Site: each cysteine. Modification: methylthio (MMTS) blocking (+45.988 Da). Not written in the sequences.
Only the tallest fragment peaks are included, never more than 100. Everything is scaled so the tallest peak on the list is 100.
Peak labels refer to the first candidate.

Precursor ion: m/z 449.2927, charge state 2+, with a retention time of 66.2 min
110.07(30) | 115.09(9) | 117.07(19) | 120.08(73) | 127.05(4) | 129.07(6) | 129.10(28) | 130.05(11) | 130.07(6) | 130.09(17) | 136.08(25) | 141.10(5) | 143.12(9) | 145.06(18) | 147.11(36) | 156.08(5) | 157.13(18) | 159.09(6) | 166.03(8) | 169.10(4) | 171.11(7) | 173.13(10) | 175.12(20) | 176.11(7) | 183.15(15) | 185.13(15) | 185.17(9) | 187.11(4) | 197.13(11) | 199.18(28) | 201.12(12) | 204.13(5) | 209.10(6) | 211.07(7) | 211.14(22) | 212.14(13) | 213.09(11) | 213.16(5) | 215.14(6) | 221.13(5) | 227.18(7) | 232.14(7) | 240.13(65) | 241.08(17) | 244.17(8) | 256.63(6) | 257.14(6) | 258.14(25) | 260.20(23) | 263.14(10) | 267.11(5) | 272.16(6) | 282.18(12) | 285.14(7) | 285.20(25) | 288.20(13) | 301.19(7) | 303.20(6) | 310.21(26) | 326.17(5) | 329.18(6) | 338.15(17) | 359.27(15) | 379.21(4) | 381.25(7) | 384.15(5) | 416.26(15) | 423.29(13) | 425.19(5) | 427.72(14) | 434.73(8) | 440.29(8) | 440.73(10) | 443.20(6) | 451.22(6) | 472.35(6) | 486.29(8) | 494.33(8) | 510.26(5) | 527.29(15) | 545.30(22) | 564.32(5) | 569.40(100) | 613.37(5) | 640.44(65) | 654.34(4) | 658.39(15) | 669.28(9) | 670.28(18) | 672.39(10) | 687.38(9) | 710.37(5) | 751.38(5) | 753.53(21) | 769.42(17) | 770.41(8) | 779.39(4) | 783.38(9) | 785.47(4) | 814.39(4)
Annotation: 117.07 a2 | 127.05 b2-H2O | 129.10 y1-H2O | 130.09 y1-NH3 | 145.06 b2 | 147.11 y1 | 240.13 b3-H2O | 258.14 b3 | 260.20 y2 | 282.18 internal-LAP | 285.20 y5++ | 301.19 a4 | 310.21 internal-PLV | 329.18 b4 | 359.27 y3 | 381.25 internal-APLV | 440.29 precursor-H2O++ | 472.35 y4 | 569.40 y5 | 640.44 y6 | 753.53 y7
Candidates:
1. GSLAPLVLK (near certain)
Elemental formula: C42H76N10O11; Precursor error: +1.5 ppm; Explained intensity: 39%; Taxon: Rattus norvegicus; Precursor neutral mass: 896.571 Da

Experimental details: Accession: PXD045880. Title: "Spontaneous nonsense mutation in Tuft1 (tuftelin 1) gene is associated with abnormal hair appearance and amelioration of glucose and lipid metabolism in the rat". Organism of origin: Rattus norvegicus. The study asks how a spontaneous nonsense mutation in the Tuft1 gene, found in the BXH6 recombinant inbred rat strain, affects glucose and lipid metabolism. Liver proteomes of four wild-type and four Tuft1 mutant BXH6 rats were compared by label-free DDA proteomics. Recorded for this sample: strain: BXH6 recombinant inbred; material: liver; genotype: Tuft1 nonsense mutant. Peptides were generated by digestion with trypsin. Note that the data were acquired on Orbitrap Exploris 480 with HCD fragmentation.